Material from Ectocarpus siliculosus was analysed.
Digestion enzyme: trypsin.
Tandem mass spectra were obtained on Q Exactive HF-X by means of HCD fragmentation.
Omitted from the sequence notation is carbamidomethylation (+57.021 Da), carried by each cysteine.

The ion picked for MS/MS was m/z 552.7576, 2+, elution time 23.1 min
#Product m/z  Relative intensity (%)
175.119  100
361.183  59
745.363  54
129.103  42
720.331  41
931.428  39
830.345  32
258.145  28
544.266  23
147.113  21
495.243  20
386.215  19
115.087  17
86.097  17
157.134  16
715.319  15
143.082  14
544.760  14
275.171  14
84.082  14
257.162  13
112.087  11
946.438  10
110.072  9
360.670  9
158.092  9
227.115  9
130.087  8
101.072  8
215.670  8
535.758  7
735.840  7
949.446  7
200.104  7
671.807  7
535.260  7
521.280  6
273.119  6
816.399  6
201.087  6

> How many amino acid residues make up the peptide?
It has 9 residues.

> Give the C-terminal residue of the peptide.
Lysine, symbol K.

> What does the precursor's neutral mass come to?
The calculation (m/z − 1.00728) × 2 returns 1103.501 Da.

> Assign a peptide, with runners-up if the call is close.
* DWRAEGDQK (almost certain, 99%)

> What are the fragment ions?
84.082 [imm(K-NH3)], 101.072 [imm(Q)], 112.087 [imm(R-NH3)], 129.103 [y1-H2O], 130.087 [y1-NH3], 147.113 [y1], 257.162 [y2-H2O], 258.145 [y2-NH3], 275.171 [y2], 495.243 [y8²⁺], 715.319 [b6], 830.345 [b7]

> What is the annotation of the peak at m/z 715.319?
The ion b6 accounts for m/z 715.319: the first 6 residues (DWRAEG), charge 1+.

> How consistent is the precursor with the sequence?
+1.0 ppm, based on a calculated m/z of 552.7571.